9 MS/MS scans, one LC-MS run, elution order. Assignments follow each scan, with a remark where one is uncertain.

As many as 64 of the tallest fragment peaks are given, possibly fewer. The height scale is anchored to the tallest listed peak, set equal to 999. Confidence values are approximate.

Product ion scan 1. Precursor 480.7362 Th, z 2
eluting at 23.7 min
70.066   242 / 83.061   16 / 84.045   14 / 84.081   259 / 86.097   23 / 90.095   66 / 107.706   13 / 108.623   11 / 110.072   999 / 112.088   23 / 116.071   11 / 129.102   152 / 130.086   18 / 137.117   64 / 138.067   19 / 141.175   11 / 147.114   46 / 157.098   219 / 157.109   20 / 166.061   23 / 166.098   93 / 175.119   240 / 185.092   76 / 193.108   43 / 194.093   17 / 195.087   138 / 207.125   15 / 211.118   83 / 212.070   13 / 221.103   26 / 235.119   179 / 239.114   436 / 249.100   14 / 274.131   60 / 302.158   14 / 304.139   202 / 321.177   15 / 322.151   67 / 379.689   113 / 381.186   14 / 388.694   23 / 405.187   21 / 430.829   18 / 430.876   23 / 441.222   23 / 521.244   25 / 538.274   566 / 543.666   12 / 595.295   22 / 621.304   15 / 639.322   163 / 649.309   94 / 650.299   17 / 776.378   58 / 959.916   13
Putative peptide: SPHTPHER
Chance of being right: 0.98
Assignments:
| m/z | ion |
|---|---|
| 70.066 | P immonium |
| 84.045 | E-H2O immonium |
| 110.072 | H immonium |
| 112.088 | R-NH3 immonium |
| 157.098 | a2 |
| 157.109 | y1-H2O |
| 175.119 | y1 |
| 185.092 | b2 |
| 207.125 | internal-PH-CO |
| 211.118 | internal-HT-CO |
| 221.103 | internal-HT-H2O |
| 235.119 | internal-PH |
| 239.114 | internal-HT |
| 304.139 | b3-H2O |
| 322.151 | b3 |
| 379.689 | y6-H2O 2+ |
| 388.694 | y6 2+ |
| 405.187 | b4-H2O |
| 441.222 | y3 |
| 521.244 | y4-NH3 |
| 538.274 | y4 |
| 639.322 | y5 |
| 776.378 | y6 |

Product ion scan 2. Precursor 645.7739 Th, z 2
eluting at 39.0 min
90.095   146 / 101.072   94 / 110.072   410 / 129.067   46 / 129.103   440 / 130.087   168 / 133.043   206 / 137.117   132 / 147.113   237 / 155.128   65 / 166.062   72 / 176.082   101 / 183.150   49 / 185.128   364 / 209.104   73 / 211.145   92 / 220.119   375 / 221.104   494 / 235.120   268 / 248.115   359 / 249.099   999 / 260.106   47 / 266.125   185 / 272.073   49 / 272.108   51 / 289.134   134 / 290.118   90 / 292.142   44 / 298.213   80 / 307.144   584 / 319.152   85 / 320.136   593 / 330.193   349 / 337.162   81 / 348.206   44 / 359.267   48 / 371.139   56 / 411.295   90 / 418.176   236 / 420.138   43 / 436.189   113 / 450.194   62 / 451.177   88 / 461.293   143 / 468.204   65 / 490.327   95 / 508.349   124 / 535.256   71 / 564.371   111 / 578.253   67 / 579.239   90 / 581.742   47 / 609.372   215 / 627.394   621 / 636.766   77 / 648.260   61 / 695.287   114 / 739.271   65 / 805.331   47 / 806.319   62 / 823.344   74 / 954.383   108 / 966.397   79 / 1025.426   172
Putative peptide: QHAMQC[+57.0215]VQ[+0.9840]C[+57.0215]K
Chance of being right: 0.99
Assignments:
| m/z | ion |
|---|---|
| 101.072 | a1 |
| 110.072 | H immonium |
| 129.103 | y1-H2O |
| 130.087 | y1-NH3 |
| 133.043 | C(cam) immonium |
| 147.113 | y1 |
| 209.104 | internal-HA |
| 248.115 | b2-H2O |
| 249.099 | b2-NH3 |
| 260.106 | internal-MQ |
| 266.125 | b2 |
| 289.134 | y2-H2O |
| 290.118 | y2-NH3 |
| 307.144 | y2 |
| 319.152 | b3-H2O |
| 320.136 | b3-NH3 |
| 337.162 | b3 |
| 418.176 | y3-H2O |
| 420.138 | internal-MQC[+57.0215] |
| 436.189 | y3 |
| 450.194 | b4-H2O |
| 451.177 | b4-NH3 |
| 468.204 | b4 |
| 535.256 | y4 |
| 578.253 | b5-H2O |
| 579.239 | b5-NH3 |
| 581.742 | y9 2+ |
| 636.766 | precursor-H2O 2+ |
| 695.287 | y5 |
| 739.271 | b6-NH3 |
| 806.319 | y6-NH3 |
| 823.344 | y6 |
| 954.383 | y7 |
| 966.397 | b8-H2O |
| 1025.426 | y8 |

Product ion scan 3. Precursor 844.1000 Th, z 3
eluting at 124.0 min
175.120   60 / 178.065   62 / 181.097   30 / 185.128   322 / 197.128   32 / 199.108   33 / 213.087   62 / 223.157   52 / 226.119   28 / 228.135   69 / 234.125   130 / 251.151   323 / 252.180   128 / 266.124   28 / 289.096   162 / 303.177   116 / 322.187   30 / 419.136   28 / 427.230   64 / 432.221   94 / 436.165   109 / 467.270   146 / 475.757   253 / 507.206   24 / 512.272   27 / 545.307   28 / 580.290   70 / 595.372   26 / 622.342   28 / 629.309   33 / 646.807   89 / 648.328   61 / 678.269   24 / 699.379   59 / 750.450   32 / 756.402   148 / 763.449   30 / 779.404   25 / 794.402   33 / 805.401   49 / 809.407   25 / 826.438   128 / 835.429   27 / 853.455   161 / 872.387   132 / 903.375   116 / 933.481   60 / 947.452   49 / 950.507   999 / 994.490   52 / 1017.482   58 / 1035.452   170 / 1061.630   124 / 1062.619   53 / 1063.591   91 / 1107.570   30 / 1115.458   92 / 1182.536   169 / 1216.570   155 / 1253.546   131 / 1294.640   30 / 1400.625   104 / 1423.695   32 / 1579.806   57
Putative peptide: LHPTATASSQLSSNALPPGPGLEQR isolated at M+1
Chance of being right: 0.55
Alternatives: LHPTATASSQLSSN[+0.9840]ALPPGPGLEQR (0.35)
Assignments (first sequence):
| m/z | ion |
|---|---|
| 175.120 | y1 |
| 181.097 | internal-PT-H2O |
| 185.128 | internal-AL |
| 199.108 | internal-PT |
| 223.157 | a2 |
| 251.151 | b2 |
| 303.177 | y2 |
| 427.230 | y8 2+ |
| 432.221 | y3 |
| 475.757 | y9 2+ |
| 545.307 | y4 |
| 699.379 | y6 |
| 756.402 | y7 |
| 779.404 | b8 |
| 853.455 | y8 |
| 933.481 | y9-NH3 |
| 950.507 | y9 |
| 994.490 | b10 |
| 1063.591 | y10 |
| 1107.570 | b11 |
| 1579.806 | b16 |

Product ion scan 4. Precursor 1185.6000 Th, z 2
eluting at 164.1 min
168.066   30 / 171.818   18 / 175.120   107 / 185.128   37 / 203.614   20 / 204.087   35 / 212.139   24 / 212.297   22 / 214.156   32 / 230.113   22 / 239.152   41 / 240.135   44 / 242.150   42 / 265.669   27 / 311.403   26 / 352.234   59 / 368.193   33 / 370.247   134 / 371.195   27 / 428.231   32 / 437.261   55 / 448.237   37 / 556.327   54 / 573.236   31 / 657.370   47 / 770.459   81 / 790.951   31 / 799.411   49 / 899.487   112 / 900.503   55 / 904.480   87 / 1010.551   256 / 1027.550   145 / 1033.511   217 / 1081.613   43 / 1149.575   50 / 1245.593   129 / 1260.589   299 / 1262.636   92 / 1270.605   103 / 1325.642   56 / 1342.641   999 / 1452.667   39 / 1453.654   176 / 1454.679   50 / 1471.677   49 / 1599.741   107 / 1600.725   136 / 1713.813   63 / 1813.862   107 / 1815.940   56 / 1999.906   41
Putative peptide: KQIWTLEQPPDEAGSAAVC[+57.0215]LR isolated at M+1
Chance of being right: 0.90
Assignments:
| m/z | ion |
|---|---|
| 175.120 | y1 |
| 214.156 | internal-QI-CO |
| 230.113 | internal-SAA |
| 239.152 | b2-H2O |
| 240.135 | b2-NH3 |
| 242.150 | internal-QI |
| 352.234 | b3-H2O |
| 370.247 | b3 |
| 371.195 | internal-LEQ |
| 428.231 | internal-QIW |
| 448.237 | y3 |
| 556.327 | b4 |
| 657.370 | b5 |
| 770.459 | b6 |
| 899.487 | b7 |
| 904.480 | y9 |
| 1027.550 | b8 |
| 1033.511 | y10 |
| 1245.593 | y12 |
| 1342.641 | y13 |
| 1452.667 | y14-H2O |
| 1453.654 | y14-NH3 |
| 1599.741 | y15 |
| 1813.862 | y17 |

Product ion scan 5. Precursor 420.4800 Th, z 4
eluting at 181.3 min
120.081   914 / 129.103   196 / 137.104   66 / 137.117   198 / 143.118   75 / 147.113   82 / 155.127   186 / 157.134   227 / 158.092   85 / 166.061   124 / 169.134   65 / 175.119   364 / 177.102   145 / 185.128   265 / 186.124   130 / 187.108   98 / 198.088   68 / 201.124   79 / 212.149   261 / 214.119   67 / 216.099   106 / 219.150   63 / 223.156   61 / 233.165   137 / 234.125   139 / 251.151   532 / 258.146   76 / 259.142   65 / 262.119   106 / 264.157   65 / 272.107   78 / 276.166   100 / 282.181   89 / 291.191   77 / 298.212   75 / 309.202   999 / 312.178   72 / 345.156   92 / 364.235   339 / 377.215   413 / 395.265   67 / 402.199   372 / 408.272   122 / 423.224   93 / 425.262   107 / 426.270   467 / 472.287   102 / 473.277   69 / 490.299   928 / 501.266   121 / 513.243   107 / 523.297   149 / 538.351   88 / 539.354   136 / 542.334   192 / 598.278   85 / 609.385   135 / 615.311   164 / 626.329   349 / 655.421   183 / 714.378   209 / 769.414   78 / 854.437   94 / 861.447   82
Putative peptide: KGTDVNVFNTILTTR
Chance of being right: 0.90
Assignments:
| m/z | ion |
|---|---|
| 120.081 | F immonium |
| 158.092 | y1-NH3 |
| 175.119 | y1 |
| 186.124 | b2 |
| 259.142 | y2-NH3 |
| 276.166 | y2 |
| 377.215 | y3 |
| 402.199 | b4 |
| 472.287 | y4-H2O |
| 473.277 | y4-NH3 |
| 490.299 | y4 |
| 501.266 | b5 |
| 598.278 | b6-NH3 |
| 615.311 | b6 |
| 714.378 | b7 |
| 861.447 | b8 |

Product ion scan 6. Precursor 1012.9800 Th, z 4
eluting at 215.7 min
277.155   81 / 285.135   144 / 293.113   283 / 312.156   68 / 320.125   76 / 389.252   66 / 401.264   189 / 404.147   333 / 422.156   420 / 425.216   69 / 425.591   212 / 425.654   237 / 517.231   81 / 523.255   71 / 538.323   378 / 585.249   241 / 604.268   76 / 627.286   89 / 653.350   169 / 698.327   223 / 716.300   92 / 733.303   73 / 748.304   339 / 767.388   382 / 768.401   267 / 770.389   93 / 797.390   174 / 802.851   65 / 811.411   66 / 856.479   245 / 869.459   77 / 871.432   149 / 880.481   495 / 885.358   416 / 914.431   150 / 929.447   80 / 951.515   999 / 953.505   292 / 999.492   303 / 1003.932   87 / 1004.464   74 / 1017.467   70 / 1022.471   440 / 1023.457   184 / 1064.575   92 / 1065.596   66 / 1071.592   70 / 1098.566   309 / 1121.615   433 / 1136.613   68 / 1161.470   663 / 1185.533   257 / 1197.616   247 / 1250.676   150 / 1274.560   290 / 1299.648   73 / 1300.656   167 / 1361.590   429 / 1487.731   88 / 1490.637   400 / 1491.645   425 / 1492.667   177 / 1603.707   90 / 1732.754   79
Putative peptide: [+43.0058]-ISSEAHREVMKAVKVGMKEYELESLFEHYC[+57.0215]YSR
Chance of being right: 0.90
Assignments:
| m/z | ion |
|---|---|
| 404.147 | internal-EYE-H2O |
| 422.156 | internal-EYE |
| 425.216 | y3 |
| 585.249 | y4 |
| 748.304 | y5 |
| 885.358 | y6 |
| 1003.932 | y15-H2O 2+ |
| 1161.470 | y8 |
| 1274.560 | y9 |
| 1361.590 | y10 |
| 1490.637 | y11 |
| 1491.645 | y11 isotope |
| 1603.707 | y12 |
| 1732.754 | y13 |

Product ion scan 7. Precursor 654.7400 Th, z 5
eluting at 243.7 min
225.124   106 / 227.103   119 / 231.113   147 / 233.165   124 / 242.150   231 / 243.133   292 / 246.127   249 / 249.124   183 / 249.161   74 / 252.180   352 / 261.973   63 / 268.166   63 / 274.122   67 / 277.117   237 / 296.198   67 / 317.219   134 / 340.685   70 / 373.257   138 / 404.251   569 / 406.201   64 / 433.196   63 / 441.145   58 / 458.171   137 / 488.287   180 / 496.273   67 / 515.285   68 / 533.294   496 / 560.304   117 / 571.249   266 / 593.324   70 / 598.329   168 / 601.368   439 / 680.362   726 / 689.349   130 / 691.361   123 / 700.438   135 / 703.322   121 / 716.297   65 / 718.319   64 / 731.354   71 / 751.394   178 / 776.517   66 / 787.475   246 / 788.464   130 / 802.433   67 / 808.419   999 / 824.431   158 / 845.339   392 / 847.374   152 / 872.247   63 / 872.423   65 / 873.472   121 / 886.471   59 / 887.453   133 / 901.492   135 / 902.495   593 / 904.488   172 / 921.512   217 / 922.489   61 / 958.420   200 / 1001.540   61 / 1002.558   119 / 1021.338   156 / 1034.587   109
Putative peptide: TTKNEEENEKEKELQLEYLLGAFESLGK
Chance of being right: 0.90
Assignments:
| m/z | ion |
|---|---|
| 242.150 | internal-LGA |
| 317.219 | y3 |
| 340.685 | y6 2+ |
| 404.251 | y4 |
| 406.201 | internal-LEY |
| 515.285 | y5-H2O |
| 533.294 | y5 |
| 680.362 | y6 |
| 703.322 | b6 |
| 751.394 | y7 |
| 808.419 | y8 |
| 904.488 | y9-NH3 |
| 921.512 | y9 |
| 1034.587 | y10 |

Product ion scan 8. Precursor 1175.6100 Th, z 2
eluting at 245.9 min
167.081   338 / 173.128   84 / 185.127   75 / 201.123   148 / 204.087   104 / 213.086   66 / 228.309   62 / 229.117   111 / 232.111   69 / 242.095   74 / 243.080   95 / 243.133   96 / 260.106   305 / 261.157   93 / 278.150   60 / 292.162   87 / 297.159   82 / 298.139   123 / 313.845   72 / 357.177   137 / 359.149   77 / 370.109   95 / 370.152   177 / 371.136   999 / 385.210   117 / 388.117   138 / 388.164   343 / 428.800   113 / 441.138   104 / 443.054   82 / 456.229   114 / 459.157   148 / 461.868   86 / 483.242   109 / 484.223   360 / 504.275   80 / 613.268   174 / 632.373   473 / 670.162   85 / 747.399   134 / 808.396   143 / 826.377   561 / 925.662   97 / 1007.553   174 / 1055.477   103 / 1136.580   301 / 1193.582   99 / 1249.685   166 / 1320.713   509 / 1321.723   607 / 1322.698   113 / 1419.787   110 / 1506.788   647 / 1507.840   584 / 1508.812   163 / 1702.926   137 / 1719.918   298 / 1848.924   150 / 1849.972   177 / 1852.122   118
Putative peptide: QMQLENVSVALEFLDRESIK isolated at M+1
Chance of being right: 0.90
Assignments:
| m/z | ion |
|---|---|
| 173.128 | internal-SI-CO |
| 185.127 | internal-AL |
| 201.123 | internal-SI |
| 229.117 | internal-LD |
| 232.111 | a2 |
| 242.095 | b2-H2O |
| 243.080 | b2-NH3 |
| 243.133 | internal-LE |
| 260.106 | b2 |
| 261.157 | internal-FL |
| 357.177 | internal-LEN |
| 370.152 | b3-H2O |
| 371.136 | b3-NH3 |
| 388.164 | b3 |
| 483.242 | b4-H2O |
| 484.223 | b4-NH3 |
| 613.268 | b5-NH3 |
| 632.373 | y5 |
| 747.399 | y6 |
| 826.377 | b7-NH3 |
| 1007.553 | y8 |
| 1136.580 | y9 |
| 1249.685 | y10 |
| 1320.713 | y11 |
| 1321.723 | y11 isotope |
| 1419.787 | y12 |
| 1719.918 | y15 |

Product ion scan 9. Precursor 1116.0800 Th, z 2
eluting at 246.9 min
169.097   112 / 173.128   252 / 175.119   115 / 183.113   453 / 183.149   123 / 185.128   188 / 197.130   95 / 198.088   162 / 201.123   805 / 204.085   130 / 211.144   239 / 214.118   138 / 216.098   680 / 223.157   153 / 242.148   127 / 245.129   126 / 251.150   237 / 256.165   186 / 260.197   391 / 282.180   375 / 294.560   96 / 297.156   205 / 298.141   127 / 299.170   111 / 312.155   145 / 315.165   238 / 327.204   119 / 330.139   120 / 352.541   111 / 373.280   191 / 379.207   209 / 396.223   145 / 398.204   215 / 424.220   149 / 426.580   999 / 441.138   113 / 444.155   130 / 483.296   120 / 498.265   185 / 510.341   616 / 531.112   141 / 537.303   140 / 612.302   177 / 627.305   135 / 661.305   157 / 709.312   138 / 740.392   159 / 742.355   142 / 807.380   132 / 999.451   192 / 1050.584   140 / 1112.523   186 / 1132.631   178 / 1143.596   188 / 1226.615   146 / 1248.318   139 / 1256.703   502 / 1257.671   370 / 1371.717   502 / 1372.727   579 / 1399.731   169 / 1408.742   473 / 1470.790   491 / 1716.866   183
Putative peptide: VTVNTNMVDLNDYLQHILK isolated at M+1
Chance of being right: 0.60
Alternatives: VTVNTN[+0.9840]MVDLNDYLQHILK (0.20); none of these (0.20)
Assignments (first sequence):
| m/z | ion |
|---|---|
| 173.128 | a2 |
| 183.113 | b2-H2O |
| 201.123 | b2 |
| 260.197 | y2 |
| 282.180 | b3-H2O |
| 297.156 | internal-TVN-H2O |
| 315.165 | internal-TVN |
| 330.139 | internal-NTN |
| 373.280 | y3 |
| 379.207 | internal-LQH |
| 396.223 | b4-H2O |
| 510.341 | y4 |
| 612.302 | b6-NH3 |
| 742.355 | b7-H2O |
| 1143.596 | y9 |
| 1256.703 | y10 |
| 1371.717 | y11 |
| 1372.727 | y11 isotope |
| 1470.790 | y12 |

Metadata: Taxonomy: Homo sapiens. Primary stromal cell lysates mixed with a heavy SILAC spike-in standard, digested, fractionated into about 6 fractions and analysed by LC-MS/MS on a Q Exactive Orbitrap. Sample details: material: eutopic endometrial stromal cells; method: SILAC spike-in standard, Q Exactive LC-MS/MS. Enzyme used for proteolysis: trypsin. The technique used to fragment the peptides was HCD.